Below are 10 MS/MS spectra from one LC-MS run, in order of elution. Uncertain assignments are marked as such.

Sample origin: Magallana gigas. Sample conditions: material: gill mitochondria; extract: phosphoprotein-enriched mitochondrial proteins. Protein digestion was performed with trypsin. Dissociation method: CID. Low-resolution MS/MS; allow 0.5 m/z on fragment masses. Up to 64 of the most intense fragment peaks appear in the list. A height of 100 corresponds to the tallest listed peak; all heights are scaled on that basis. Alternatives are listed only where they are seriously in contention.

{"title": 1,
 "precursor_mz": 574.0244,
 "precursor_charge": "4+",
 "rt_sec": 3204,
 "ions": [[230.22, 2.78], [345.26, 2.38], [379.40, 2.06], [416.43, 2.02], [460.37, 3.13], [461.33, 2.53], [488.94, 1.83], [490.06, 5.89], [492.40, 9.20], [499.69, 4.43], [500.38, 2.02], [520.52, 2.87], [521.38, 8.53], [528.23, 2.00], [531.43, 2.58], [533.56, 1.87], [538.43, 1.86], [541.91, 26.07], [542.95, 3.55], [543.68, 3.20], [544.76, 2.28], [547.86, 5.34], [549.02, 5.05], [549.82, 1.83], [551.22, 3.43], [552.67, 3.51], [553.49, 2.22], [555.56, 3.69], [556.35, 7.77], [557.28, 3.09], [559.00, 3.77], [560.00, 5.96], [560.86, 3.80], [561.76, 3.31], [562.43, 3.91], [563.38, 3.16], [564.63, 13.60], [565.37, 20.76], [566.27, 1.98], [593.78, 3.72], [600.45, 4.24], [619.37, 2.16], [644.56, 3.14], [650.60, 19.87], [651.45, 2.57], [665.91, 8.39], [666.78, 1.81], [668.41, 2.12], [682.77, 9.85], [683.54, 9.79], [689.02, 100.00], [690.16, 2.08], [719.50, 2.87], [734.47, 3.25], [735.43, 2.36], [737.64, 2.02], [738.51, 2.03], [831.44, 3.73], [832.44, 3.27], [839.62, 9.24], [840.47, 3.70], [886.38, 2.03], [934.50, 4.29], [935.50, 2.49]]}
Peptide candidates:
#1 TKN[+0.9840]GLTPLHMAAQGDHVDC[+57.0215]AR (prob. 95%)
Theoretical neutral mass: 2292.0739 Da | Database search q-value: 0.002 | Order not shown by the fragments: T1-K2, G4-T6, P7-L8, A12-V17, D18-R21
Fragment annotation:
mz,ion
230.22,b(2)
345.26,b(3)
521.38,y(4)
547.86,b(10)++
564.63,y(10)++
600.45,y(11)++
650.60,y(18)+++
665.91,y(12)++
682.77,b(13)++ or y(19)-H2O+++
689.02,y(19)+++
734.47,y(13)++
839.62,y(15)++

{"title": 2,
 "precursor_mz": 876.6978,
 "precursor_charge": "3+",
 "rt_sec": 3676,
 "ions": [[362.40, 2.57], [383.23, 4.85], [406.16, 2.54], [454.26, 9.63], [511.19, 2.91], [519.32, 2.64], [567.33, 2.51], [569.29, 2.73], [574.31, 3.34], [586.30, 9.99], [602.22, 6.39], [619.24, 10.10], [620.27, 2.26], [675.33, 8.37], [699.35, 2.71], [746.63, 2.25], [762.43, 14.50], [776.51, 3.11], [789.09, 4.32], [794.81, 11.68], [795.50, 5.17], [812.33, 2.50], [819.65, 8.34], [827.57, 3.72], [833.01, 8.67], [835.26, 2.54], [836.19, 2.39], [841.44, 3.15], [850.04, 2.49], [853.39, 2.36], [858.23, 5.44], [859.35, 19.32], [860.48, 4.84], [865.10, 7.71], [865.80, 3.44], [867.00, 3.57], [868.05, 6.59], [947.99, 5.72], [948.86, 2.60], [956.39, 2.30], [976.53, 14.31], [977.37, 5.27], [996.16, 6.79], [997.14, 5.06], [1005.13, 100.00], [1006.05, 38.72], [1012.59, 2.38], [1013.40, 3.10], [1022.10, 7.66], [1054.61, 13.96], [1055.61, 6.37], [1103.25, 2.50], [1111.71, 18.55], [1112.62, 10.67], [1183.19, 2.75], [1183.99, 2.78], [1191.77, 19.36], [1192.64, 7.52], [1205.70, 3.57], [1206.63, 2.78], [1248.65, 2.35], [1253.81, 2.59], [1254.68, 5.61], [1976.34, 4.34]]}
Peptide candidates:
#1 MNC[+57.0215]NVGGEQSNNHYYC[+57.0215]IPNAER picked at isotope +1 (prob. 85%)
#2 MNC[+57.0215]N[+0.9840]VGGEQSNNHYYC[+57.0215]IPNAER (prob. 5%)
Theoretical neutral mass: 2626.0747 Da | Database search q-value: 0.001 | Order not shown by the fragments: E8-Q9, S10-Y15, P18-R22
Fragment annotation (first sequence):
mz,ion
406.16,b(3)
569.29,y(5)-NH3
586.30,y(5)
602.22,b(5)-NH3
619.24,b(5)
620.27,b(5) iso1
699.35,y(6)
819.65,y(13)++
833.01,y(21)+++
841.44,y(7)-H2O
859.35,y(7)
860.48,y(7) iso1
947.99,y(15)++
976.53,y(16)++
1005.13,y(17)++
1012.59,b(17)-H2O++
1054.61,y(18)++
1111.71,y(19)++
1191.77,y(20)++
1248.65,y(21)++

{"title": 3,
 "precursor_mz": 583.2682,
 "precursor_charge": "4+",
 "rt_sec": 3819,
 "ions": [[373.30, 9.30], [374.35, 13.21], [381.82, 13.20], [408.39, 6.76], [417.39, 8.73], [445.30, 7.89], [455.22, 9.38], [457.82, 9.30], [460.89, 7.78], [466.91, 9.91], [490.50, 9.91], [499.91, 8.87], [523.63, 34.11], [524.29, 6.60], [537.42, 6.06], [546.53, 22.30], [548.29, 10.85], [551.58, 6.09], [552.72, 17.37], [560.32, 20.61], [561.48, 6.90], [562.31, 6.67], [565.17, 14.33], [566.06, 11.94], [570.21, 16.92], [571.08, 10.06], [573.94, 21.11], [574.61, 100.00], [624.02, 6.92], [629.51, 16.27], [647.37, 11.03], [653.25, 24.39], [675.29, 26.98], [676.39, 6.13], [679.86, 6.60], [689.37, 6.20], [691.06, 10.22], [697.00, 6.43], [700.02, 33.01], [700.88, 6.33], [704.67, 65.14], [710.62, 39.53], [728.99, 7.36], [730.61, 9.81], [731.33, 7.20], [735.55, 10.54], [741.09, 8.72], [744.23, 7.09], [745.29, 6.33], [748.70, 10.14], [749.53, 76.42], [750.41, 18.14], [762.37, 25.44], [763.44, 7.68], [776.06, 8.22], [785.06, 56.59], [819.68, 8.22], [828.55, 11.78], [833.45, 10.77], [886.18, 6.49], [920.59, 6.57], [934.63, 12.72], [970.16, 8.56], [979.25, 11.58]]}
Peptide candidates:
#1 SNN[+0.9840]GDKWEEHSIVASDDAVQK (prob. 75%)
#2 SN[+0.9840]NGDKWEEHSIVASDDAVQK (prob. 20%)
Fragment annotation (first sequence):
mz,ion
374.35,y(3)
381.82,y(7)++
417.39,y(8)++
445.30,y(4)
523.63,y(10)++
560.32,y(5)
561.48,y(5) iso1
653.25,y(17)+++ or b(18)+++
675.29,y(6)
676.39,y(6) iso1
691.06,b(12)-H2O++ or y(13)-H2O++
700.02,y(13)++ or b(12)++
710.62,y(19)+++
749.53,b(13)++
762.37,y(7)
763.44,y(7) iso1
776.06,b(14)-H2O++
785.06,b(14)++
828.55,b(15)++
833.45,y(8)
886.18,b(16)++
970.16,b(18)-H2O++ or y(17)-H2O++
979.25,y(17)++ or b(18)++

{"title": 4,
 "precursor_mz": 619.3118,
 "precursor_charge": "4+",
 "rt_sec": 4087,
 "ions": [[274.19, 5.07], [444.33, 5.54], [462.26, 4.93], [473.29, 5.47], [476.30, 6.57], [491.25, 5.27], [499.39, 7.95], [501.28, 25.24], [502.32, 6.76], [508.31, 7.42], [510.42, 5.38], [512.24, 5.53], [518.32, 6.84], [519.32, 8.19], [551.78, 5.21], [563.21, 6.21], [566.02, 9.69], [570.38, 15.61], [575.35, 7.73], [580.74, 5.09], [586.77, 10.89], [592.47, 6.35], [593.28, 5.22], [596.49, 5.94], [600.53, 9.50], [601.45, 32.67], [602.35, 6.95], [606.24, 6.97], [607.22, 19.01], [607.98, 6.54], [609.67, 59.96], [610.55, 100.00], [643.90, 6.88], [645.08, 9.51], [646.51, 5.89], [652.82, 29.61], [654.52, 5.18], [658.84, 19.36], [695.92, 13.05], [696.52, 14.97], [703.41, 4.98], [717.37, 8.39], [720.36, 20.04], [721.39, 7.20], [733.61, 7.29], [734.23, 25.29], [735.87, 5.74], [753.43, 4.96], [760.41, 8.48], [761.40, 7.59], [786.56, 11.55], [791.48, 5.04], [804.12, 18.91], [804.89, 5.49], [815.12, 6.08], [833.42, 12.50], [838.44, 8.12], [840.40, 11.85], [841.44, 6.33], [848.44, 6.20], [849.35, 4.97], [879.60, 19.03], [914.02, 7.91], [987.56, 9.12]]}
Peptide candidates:
#1 VITAHGFKVDN[+0.9840]SSLTGESEPQTR (prob. 70%)
Fragment annotation:
mz,ion
501.28,y(4)
502.32,y(4) iso1
586.77,b(17)+++
592.47,b(11)++
646.51,y(12)++
658.84,b(19)+++
717.37,y(6)
735.87,b(14)++
786.56,b(15)++
815.12,b(16)++
879.60,b(17)++
987.56,b(19)++

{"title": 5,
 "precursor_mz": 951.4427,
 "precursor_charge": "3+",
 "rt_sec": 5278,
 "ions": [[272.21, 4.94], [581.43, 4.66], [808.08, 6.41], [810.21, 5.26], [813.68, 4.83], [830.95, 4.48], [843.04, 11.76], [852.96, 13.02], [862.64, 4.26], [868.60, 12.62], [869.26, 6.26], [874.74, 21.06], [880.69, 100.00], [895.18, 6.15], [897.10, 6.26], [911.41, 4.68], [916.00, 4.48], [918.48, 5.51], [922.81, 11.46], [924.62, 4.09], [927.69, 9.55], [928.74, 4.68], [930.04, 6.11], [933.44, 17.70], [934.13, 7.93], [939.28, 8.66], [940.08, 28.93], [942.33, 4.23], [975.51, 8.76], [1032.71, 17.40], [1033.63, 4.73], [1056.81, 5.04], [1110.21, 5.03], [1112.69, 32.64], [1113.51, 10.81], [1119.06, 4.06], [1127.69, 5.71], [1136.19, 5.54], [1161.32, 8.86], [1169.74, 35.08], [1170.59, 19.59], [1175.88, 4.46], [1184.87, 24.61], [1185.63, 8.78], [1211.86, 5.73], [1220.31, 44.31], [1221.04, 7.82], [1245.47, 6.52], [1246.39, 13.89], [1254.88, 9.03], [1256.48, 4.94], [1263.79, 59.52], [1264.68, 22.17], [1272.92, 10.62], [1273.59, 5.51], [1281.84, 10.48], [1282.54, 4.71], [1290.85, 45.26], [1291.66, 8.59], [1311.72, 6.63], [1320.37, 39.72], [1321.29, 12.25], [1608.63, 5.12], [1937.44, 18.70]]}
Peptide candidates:
#1 VILSTNC[+57.0215]NASSSDYINASTITDHDPR picked at isotope +1 (prob. 60%)
#2 VILSTNC[+57.0215]NASSSDYIN[+0.9840]ASTITDHDPR (prob. 10%)
#3 VILSTN[+0.9840]C[+57.0215]NASSSDYINASTITDHDPR (prob. 10%)
#4 VILSTNC[+57.0215]N[+0.9840]ASSSDYINASTITDHDPR (prob. 5%)
Fragment annotation (first sequence):
mz,ion
272.21,y(2)
843.04,y(23)+++
852.96,y(15)++
880.69,y(24)+++
940.08,y(17)++
975.51,y(18)++
1032.71,y(19)++
1056.81,b(20)++
1112.69,y(20)++ or y(10)
1169.74,y(21)++
1220.31,y(22)++
1254.88,y(23)-H2O++ or y(23)-NH3++
1263.79,y(23)++
1281.84,b(24)-H2O++
1290.85,b(24)++
1320.37,y(24)++
1608.63,b(15)-NH3

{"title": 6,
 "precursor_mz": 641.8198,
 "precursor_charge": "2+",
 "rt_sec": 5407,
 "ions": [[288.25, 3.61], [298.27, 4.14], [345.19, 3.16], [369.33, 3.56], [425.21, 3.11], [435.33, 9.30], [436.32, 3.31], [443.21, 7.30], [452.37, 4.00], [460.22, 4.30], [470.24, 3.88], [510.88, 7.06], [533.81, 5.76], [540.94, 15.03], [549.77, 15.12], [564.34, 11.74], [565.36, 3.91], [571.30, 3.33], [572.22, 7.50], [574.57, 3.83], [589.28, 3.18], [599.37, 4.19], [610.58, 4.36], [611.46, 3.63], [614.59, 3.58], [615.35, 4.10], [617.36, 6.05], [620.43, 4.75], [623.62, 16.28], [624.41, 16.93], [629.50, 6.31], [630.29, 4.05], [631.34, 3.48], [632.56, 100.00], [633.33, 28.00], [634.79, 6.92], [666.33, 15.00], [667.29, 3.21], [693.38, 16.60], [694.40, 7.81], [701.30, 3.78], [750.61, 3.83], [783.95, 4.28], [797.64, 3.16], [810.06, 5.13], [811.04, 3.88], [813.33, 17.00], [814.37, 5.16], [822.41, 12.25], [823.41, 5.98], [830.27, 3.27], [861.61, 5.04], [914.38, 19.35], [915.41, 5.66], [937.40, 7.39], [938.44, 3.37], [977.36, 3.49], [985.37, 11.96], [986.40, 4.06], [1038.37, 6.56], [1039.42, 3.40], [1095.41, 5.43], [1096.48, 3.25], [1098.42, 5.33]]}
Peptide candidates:
#1 LALATFN[+0.9840]GMESK (prob. 65%)
Fragment annotation:
mz,ion
298.27,b(3)
345.19,y(3)-H2O
369.33,b(4)
452.37,b(5)-H2O
470.24,b(5)
540.94,y(10)-H2O++
549.77,y(10)++
599.37,b(6)-H2O
617.36,b(6)
632.56,precursor-H2O++
666.33,y(6)
667.29,y(6) iso1
813.33,y(7)
814.37,y(7) iso1
914.38,y(8)
915.41,y(8) iso1
985.37,y(9)
986.40,y(9) iso1
1098.42,y(10)

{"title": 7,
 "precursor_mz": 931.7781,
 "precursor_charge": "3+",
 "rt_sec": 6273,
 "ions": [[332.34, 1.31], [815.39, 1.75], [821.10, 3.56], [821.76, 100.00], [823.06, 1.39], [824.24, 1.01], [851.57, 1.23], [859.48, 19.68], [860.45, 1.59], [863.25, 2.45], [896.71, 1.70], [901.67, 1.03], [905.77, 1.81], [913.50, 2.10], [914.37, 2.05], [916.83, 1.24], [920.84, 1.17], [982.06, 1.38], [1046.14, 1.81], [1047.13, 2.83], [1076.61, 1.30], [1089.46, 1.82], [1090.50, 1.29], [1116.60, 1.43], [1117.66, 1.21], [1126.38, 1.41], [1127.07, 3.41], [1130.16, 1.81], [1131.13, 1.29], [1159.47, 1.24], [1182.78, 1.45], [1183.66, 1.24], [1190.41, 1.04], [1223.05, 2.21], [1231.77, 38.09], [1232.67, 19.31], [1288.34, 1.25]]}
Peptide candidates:
#1 AFIPLC[+57.0215]ENMPSGSATKPGDVVTAMN[+0.9840]GK (prob. 75%)
Fragment annotation:
mz,ion
821.76,y(24)+++
859.48,y(18)++ or y(25)+++
1231.77,y(24)++

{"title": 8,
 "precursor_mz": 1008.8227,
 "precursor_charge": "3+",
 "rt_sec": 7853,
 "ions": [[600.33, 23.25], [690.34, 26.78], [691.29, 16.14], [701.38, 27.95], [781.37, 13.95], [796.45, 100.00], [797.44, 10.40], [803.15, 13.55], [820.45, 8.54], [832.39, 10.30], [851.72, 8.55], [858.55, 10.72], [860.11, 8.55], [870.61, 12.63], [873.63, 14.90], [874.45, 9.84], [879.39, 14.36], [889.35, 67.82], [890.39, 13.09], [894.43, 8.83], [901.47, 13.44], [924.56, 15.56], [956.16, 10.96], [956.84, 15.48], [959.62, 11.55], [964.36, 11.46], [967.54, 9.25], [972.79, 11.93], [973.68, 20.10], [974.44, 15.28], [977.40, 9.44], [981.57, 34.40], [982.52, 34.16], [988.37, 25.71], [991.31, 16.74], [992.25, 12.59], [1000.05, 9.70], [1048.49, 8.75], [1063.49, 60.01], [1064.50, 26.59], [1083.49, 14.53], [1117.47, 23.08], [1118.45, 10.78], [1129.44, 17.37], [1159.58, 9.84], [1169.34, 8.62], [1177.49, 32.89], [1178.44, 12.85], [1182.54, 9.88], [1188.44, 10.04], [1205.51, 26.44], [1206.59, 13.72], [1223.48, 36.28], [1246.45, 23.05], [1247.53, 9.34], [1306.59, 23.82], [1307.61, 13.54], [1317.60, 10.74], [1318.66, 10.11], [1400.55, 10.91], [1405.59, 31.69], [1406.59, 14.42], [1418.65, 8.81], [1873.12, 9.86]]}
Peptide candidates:
#1 LGKPDEFAQMC[+57.0215]QTIVENPYLN[+0.9840]GETIR (prob. 85%)
Theoretical neutral mass: 3023.4369 Da | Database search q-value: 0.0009 | Order not shown by the fragments: L1-M10, C11-V15, P18-L20, N21-R26
Fragment annotation:
mz,ion
690.34,y(6)
860.11,b(15)++
924.56,b(16)++
981.57,b(17)++
1063.49,y(9)
1064.50,y(9) iso1
1117.47,b(10)
1118.45,b(10) iso1
1177.49,y(10)
1178.44,y(10) iso1
1306.59,y(11)
1307.61,y(11) iso1
1405.59,b(12) or y(12)
1418.65,y(24)-H2O++

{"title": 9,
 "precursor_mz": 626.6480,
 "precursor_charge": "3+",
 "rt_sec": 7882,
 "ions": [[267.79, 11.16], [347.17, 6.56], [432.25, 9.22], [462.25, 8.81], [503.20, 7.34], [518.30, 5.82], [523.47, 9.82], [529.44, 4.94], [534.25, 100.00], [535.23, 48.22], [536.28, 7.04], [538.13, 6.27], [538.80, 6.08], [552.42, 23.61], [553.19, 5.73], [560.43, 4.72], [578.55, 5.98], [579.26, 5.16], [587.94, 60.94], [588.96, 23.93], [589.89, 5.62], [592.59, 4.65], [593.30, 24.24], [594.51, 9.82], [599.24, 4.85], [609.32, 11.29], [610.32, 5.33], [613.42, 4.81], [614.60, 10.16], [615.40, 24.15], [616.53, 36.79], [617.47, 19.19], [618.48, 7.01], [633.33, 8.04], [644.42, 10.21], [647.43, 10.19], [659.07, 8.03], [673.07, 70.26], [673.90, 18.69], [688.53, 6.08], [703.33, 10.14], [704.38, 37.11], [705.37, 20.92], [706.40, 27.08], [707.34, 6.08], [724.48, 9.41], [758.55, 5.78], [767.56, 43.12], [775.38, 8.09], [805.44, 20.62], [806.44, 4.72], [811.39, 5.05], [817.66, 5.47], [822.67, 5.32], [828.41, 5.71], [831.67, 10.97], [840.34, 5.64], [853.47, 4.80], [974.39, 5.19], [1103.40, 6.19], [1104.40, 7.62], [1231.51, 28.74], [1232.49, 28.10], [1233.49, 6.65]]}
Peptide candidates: unidentified

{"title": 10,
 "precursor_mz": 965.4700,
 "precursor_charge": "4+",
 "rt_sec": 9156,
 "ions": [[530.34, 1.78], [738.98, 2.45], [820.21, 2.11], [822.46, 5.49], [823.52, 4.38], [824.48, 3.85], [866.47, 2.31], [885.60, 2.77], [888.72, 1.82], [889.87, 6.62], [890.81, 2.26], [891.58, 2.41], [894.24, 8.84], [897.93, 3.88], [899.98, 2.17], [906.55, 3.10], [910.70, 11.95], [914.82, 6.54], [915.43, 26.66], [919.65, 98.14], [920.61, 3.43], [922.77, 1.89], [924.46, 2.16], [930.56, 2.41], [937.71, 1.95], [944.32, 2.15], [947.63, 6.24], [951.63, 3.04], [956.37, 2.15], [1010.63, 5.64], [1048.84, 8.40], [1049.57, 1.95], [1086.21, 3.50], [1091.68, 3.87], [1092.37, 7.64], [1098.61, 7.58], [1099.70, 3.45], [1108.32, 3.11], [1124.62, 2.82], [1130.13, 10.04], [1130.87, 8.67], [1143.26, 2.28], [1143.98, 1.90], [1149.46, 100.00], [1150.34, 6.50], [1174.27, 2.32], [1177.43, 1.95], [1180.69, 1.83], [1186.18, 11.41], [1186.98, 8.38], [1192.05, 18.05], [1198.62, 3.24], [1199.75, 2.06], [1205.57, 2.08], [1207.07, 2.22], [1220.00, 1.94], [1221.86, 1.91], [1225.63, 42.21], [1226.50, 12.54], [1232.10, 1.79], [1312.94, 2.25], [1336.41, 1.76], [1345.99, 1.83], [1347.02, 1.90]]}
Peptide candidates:
#1 AITQGDEDMQVAEAGQPFKESLDLSVFEPDHINVK picked at isotope +1 (prob. 60%)
Fragment annotation:
mz,ion
822.46,y(7)
944.32,b(9)-NH3
951.63,y(8)
1048.84,y(28)+++
1130.13,y(30)+++
1192.05,y(32)+++ or y(21)-NH3++
1225.63,y(33)+++